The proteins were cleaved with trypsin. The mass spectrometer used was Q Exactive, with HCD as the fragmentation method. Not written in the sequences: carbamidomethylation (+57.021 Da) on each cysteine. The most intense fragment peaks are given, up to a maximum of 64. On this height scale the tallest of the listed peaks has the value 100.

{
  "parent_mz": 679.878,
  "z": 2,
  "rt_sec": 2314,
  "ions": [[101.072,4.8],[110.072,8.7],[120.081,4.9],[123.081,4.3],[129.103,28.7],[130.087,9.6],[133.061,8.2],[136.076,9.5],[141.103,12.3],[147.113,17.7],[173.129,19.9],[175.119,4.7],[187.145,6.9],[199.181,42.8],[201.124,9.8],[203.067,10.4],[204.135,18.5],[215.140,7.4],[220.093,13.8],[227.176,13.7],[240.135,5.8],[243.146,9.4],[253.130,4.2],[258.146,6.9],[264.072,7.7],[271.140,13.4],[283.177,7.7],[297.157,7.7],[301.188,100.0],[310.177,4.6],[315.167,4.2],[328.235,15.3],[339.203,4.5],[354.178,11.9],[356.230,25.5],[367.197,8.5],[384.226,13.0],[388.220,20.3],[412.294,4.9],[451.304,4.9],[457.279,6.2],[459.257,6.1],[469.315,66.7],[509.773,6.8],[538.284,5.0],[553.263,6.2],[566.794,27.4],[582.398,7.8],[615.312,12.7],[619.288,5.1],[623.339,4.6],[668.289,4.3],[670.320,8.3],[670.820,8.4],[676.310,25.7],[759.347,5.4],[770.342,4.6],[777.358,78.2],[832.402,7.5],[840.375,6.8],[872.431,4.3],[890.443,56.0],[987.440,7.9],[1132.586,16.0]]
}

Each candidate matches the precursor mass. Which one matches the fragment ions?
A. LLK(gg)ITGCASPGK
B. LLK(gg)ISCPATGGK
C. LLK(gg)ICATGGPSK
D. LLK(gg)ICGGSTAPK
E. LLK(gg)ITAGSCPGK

Best fit: A
Per candidate, the matched b and y ions number 15 for A, 10 for B, 10 for C, 9 for D and 12 for E.

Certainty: very strong, 99%
Assignments: y3 = 301.188, y8 = 777.358, b3 = 469.315, y9 = 890.443, a2 = 199.181, y1-H2O = 129.103, y10++ = 566.794, y7 = 676.310, internal-LK(gg) = 356.230, y4 = 388.220, y2 = 204.135, y1 = 147.113, y10 = 1132.586, internal-LK(gg)-CO = 328.235, b2 = 227.176, y1-NH3 = 130.087, b4 = 582.398, y3-H2O = 283.177, internal-IT = 215.140, internal-IT-CO = 187.145, internal-K(gg)IT = 457.279, y5 = 459.257, y8-H2O = 759.347, y6 = 619.288, b3-H2O = 451.304, y11++ = 623.339, y9-H2O = 872.431